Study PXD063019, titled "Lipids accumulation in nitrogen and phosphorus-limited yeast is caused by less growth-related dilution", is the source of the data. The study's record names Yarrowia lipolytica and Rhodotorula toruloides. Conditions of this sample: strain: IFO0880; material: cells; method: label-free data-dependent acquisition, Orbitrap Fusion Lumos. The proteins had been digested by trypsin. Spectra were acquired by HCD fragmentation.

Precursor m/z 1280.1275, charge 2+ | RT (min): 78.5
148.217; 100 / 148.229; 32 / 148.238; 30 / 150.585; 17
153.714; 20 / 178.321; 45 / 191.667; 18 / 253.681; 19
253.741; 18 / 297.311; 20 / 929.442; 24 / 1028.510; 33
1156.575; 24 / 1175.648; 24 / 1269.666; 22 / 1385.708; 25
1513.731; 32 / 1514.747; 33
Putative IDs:
1. KLEEAGATEVQIDEPSLVMDVTAN, probability 0.60
Precursor neutral mass: 2558.240 Da
Interpreted peaks:
148.217; 100 "?" / 148.229; 32 "?" / 148.238; 30 "?" / 150.585; 17 "?"
153.714; 20 "?" / 178.321; 45 "?" / 191.667; 18 "?" / 253.681; 19 "?"
253.741; 18 "?" / 297.311; 20 "?" / 929.442; 24 "b9+" / 1028.510; 33 "b10+"
1156.575; 24 "b11+" / 1175.648; 24 "?" / 1269.666; 22 "b12+" / 1385.708; 25 "?"
1513.731; 32 "b14+" / 1514.747; 33 "b14+ M+1"